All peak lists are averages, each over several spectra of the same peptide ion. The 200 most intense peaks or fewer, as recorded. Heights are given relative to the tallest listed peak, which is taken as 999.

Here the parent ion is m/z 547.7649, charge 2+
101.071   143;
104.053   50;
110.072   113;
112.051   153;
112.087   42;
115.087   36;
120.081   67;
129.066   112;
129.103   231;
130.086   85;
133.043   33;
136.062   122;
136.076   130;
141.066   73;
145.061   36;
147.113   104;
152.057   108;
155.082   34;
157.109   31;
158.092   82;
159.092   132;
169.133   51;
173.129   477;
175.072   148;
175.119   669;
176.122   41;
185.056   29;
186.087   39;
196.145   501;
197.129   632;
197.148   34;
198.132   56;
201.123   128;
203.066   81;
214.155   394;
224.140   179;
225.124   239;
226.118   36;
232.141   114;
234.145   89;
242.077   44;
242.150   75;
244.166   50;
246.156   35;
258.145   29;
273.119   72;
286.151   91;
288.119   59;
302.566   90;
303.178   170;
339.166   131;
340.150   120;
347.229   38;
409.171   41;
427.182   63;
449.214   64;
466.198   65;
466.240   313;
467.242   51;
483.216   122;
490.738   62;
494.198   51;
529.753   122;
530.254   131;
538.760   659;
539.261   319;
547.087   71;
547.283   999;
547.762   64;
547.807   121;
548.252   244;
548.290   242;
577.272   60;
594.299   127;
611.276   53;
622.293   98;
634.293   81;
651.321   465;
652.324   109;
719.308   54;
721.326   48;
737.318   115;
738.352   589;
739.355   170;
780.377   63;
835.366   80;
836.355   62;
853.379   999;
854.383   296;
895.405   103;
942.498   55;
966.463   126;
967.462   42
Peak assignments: 175.12 [y1]; 303.18 [y2]; 466.24 [y3]; 594.30 [y4]; 651.32 [y5]; 738.35 [y6]; 853.38 [y7]; 966.46 [y8]; 242.15 [b2]; 157.11 [y1-H2O]; 158.09 [y1-NH3]; 286.15 [y2-NH3]; 449.21 [y3-NH3]; 577.27 [y4-NH3]; 634.29 [y5-NH3]; 721.33 [y6-NH3]; 835.37 [y7-H2O]; 836.36 [y7-NH3]; 224.14 [b2-H2O]; 225.12 [b2-NH3]; 339.17 [b3-H2O]; 340.15 [b3-NH3]; 483.22 [b5-H2O]; 611.28 [b6-H2O]; 101.07 [a1]; 214.16 [a2]; 538.76 [precursor-H2O++]; 547.76 [precursor++]; 145.06 [int(SG)]; 175.07 [int(DS-CO)]; 185.06 [int(DS-H2O)]; 186.09 [int(GQ)]; 203.07 [int(DS)]; 273.12 [int(SGQ)]; 112.09 [immonium R-NH3]; 136.08 [immonium Y]; 176.12 [y1 M+1]; 467.24 [y3 M+1]; 539.26 [precursor-H2O++ M+1]; 652.32 [y5 M+1]; 739.36 [y6 M+1]; 854.38 [y7 M+1]; 967.46 [y8 M+1]
Possible identities:
#1 QLDSGQYQR: 99%
Modified residues: none
Theoretical neutral mass: 1093.5152 Da
Cleavages seen: 8 of 8
Order not fixed by the main ion series: none

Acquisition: Species: Escherichia coli. Note that fragmentation was by HCD.